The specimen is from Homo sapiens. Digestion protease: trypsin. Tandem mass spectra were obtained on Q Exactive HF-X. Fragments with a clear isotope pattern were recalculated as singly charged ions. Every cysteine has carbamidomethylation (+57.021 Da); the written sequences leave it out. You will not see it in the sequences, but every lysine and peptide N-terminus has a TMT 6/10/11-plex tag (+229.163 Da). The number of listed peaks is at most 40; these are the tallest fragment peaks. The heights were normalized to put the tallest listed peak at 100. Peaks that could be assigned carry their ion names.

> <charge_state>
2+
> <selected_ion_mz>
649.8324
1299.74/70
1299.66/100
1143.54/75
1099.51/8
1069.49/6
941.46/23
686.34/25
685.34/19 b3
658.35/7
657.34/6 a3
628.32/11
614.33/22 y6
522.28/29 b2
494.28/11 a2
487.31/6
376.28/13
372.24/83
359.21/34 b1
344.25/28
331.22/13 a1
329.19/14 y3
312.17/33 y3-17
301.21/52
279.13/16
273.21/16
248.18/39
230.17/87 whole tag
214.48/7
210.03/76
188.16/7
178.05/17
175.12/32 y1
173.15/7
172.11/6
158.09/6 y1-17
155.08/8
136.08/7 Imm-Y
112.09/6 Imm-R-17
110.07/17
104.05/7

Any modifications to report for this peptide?
None.

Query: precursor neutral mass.
Evaluating 2 × (m/z − 1.00728) gives 1297.650 Da.

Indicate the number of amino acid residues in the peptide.
Residues: 9.

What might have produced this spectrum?
EYYPSTPGR
Estimated probability: 98%
Alternative assignments: nothing close